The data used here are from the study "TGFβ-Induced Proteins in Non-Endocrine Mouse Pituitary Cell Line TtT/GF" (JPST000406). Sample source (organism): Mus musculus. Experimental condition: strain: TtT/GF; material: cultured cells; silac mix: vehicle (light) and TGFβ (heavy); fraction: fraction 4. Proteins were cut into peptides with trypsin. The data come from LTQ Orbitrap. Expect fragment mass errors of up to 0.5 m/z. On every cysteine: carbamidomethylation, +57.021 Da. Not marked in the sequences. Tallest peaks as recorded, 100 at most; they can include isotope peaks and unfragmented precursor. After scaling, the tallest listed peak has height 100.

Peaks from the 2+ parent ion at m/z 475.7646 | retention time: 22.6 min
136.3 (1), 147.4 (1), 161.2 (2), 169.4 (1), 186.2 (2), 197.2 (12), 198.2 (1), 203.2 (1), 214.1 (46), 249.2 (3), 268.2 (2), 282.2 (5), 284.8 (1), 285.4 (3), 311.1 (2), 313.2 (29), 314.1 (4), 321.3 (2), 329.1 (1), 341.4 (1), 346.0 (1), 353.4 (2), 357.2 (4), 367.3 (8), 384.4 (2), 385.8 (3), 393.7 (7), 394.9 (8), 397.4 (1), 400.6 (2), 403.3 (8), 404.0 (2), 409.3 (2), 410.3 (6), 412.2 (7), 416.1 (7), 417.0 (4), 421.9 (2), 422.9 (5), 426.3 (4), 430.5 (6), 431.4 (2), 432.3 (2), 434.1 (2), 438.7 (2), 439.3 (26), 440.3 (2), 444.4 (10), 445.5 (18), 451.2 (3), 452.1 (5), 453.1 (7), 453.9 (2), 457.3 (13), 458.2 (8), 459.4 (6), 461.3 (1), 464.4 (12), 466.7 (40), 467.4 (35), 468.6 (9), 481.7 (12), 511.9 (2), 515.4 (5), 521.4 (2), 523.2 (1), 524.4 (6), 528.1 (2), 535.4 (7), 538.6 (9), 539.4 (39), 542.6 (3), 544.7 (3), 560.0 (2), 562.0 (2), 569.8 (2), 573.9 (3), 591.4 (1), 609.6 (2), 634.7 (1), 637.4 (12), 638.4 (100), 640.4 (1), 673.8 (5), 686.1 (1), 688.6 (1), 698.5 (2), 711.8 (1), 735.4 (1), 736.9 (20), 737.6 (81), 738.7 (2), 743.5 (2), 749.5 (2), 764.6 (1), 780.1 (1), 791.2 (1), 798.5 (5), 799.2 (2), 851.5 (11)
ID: VNVVEQEK[Label:13C(6)] (prob. 0.99)
Calculated monoisotopic mass: 949.5176 Da; Mass error: -3.1 ppm; Cleavages seen: 7 of 7; Neutral mass: 949.515 Da
Peak labels: 186.2 is a2; 197.2 is b2-NH3; 214.1 is b2; 282.2 is y2; 313.2 is b3; 410.3 is y3; 412.2 is b4; 426.3 is y7++; 466.7 is precursor-H2O++; 521.4 is y4-H2O; 524.4 is b5-NH3; 539.4 is y4; 638.4 is y5; 737.6 is y6; 738.7 is y6 isotope; 798.5 is b7; 851.5 is y7